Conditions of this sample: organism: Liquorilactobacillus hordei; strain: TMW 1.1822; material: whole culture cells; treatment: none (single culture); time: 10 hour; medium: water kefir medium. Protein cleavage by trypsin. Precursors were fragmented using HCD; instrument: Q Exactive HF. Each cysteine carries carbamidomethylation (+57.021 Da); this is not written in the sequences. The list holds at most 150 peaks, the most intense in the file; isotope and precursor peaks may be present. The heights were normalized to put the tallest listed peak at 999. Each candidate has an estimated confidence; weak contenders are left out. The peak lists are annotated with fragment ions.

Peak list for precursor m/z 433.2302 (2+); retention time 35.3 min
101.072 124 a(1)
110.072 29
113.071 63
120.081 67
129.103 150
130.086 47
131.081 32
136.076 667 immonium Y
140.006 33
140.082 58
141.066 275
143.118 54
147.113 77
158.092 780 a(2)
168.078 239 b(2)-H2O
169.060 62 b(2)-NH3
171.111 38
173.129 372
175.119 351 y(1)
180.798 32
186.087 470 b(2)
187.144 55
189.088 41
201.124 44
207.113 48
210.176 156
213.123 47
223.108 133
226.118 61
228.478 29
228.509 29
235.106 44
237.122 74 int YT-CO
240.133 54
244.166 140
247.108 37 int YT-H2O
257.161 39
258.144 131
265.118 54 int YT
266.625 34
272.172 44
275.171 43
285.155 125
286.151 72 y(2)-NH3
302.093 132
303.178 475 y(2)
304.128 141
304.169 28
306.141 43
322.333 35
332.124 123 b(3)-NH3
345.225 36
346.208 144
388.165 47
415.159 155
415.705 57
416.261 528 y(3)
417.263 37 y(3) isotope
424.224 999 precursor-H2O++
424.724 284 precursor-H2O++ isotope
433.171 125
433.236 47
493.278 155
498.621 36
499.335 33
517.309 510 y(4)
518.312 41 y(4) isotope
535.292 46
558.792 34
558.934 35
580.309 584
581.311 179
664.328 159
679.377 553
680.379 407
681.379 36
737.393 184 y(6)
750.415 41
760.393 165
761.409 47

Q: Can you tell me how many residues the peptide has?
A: 7 residues.

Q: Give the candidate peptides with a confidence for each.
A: QGYTLQR
Confidence in the match: 95%
Probable second peptide in the scan: NAVSFAQK (2+), giving 147.113 (y(1)); 275.171 (y(2)); 285.155 (b(3)); 346.208 (y(3)); 493.278 (y(4)); 580.309 (y(5)); 679.377 (y(6)); 750.415 (y(7))